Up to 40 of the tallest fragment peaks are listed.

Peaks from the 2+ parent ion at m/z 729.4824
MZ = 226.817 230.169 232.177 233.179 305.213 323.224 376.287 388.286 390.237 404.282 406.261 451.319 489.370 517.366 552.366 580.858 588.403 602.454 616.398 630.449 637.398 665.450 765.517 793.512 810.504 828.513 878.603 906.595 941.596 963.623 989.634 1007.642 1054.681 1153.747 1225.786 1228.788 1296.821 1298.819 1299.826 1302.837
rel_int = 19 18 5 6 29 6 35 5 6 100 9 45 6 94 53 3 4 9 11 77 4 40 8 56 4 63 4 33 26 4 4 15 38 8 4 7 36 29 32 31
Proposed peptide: (tmtpro)-VLIYLTK(tmtpro)
Match confidence: 0.99
PTMs: a TMTpro tag on the N-terminus and a TMTpro tag on K7; Chemical formula: C58[13C]14H122N10[15N]4O16; Calculated mass: 1456.9514 Da; Matched intensity: 76%; Cleavages seen: 6 of 6; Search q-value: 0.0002; Precursor neutral mass: 1456.950 Da
Interpreted peaks: [(305.213, "cleaved tag"), (376.287, "a1"), (390.237, "internal LIY"), (404.282, "b1"), (451.319, "y1"), (489.370, "a2"), (517.366, "b2"), (552.366, "y2"), (602.454, "a3"), (630.449, "b3"), (665.450, "y3"), (765.517, "a4"), (793.512, "b4"), (810.504, "y4-H2O"), (828.513, "y4"), (878.603, "a5"), (906.595, "b5"), (941.596, "y5"), (989.634, "b6-H2O"), (1007.642, "b6"), (1054.681, "y6")]

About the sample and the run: The sample was prepared from Bdellovibrio bacteriovorus HD100. The peptides result from digestion with trypsin. Instrument used: Orbitrap Fusion Lumos.